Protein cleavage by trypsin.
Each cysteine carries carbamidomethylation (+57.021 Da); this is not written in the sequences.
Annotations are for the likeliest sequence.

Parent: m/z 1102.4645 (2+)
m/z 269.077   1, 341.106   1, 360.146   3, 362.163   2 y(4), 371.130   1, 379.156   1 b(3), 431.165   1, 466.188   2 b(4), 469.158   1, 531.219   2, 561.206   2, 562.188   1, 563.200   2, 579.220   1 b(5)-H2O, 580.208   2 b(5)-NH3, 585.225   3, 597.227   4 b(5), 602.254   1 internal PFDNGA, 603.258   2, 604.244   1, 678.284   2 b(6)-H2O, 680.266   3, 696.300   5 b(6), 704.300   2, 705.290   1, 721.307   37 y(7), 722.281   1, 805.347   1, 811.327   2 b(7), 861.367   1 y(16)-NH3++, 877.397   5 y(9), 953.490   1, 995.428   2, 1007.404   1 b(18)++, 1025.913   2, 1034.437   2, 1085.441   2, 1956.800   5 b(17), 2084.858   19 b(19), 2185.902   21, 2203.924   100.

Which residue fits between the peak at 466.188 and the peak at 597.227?
The residue matching the gap of 131.039 is methionine (M), residue mass 131.040.

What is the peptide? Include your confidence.
QSYSMVDDTHYGVPFDNGAT
Certainty: secure

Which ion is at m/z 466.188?
Peak m/z 466.188 -> b(4): the first 4 residues (QSYS), charge 1+.